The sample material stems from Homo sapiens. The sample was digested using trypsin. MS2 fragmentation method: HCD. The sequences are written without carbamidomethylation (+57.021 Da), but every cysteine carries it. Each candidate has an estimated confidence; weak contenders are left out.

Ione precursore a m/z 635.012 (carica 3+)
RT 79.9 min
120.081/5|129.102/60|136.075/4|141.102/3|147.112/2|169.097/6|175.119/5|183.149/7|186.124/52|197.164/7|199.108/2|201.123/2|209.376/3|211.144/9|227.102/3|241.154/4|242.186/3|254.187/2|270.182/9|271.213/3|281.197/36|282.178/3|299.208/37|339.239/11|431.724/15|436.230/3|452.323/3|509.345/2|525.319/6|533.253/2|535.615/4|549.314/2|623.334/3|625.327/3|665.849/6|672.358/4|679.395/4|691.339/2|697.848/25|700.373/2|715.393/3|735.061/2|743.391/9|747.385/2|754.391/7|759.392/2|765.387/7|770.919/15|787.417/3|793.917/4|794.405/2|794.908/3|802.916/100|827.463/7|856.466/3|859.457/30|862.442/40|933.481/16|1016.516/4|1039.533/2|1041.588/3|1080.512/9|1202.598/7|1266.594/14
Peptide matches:
#1 GKLPIKWM(ox)APESINFR: 99%
Calculated mass: 1902.0186 Da | Explained intensity: 82% | Bonds covered: 12 of 15 | Protein's organism: Homo sapiens
Assignments:
120.081/5 F immonium|129.102/60 ?|136.075/4 ?|141.102/3 b3-18^2|147.112/2 ?|169.097/6 b2-17|175.119/5 y1|183.149/7 internal LP-28|186.124/52 b2|197.164/7 ?|199.108/2 internal PE-28|201.123/2 internal SI|209.376/3 ?|211.144/9 internal LP|227.102/3 internal PE|241.154/4 ?|242.186/3 internal KL|254.187/2 ?|270.182/9 ?|271.213/3 a3|281.197/36 b3-18|282.178/3 b3-17|299.208/37 b3|339.239/11 internal KLP|431.724/15 y7^2|436.230/3 y3|452.323/3 internal KLPI|509.345/2 b5|525.319/6 internal PIKW|533.253/2 internal KWM(ox)A|535.615/4 y13^3|549.314/2 y4|623.334/3 ?|625.327/3 ?|665.849/6 y11-64^2|672.358/4 internal PIKWM(ox)|679.395/4 ?|691.339/2 ?|697.848/25 y11^2|700.373/2 ?|715.393/3 ?|735.061/2 ?|743.391/9 internal PIKWM(ox)A|747.385/2 y6-18|754.391/7 y12^2|759.392/2 ?|765.387/7 y6|770.919/15 y13-64^2|787.417/3 ?|793.917/4 y13-18^2|794.405/2 y13-17^2|794.908/3 y13-17^2+i|802.916/100 y13^2|827.463/7 y14-64^2|856.466/3 ?|859.457/30 y14^2|862.442/40 y7|933.481/16 y8|1016.516/4 y9-64|1039.533/2 ?|1041.588/3 b9|1080.512/9 y9|1202.598/7 y10-64|1266.594/14 y10